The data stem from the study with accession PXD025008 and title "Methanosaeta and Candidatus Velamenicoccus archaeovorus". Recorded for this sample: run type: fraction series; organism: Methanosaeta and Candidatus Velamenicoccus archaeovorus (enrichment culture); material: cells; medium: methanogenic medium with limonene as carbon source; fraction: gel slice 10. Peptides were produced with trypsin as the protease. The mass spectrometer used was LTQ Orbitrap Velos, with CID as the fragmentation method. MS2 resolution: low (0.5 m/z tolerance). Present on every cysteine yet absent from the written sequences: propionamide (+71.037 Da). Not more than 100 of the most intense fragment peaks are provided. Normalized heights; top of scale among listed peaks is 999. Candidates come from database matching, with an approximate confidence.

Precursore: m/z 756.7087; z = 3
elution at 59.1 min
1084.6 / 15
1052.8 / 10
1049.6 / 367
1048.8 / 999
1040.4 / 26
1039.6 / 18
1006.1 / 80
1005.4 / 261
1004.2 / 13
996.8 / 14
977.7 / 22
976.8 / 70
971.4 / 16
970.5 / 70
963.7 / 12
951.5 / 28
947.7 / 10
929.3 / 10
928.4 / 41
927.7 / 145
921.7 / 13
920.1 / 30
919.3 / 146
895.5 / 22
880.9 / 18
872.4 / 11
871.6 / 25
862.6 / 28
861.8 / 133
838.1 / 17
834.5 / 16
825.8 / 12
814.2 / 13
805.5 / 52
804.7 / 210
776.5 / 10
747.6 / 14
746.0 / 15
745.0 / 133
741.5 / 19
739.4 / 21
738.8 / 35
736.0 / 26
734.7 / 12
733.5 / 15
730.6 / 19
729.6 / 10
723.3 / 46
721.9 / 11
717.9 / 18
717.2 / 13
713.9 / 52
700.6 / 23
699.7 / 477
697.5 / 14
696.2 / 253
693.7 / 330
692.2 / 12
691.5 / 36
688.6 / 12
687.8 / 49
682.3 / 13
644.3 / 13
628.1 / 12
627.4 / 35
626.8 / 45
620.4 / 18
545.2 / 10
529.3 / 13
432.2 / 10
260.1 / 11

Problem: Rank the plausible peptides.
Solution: TASGDDNPEEYRVTLFVNIK - 99%

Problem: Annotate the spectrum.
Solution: y18(2+) 1048.8, y18(3+) 699.7, y18-H2O(3+) or y18-NH3(3+) 693.7, y17(2+) or b18(2+) 1005.4, y13(2+) 804.7, y15(2+) 919.3, y14(2+) 861.8, y16(2+) 976.8, y19(3+) 723.3, y10(2+) 626.8, y11(2+) 691.5

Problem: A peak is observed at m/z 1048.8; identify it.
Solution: The annotation at m/z 1048.8 is y18(2+), which stands for the last 18 residues (SGDDNPEEYRVTLFVNIK), charge 2+.

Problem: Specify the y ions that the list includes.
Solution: y10, y11, y13, y14, y15, y16, y18 and y19.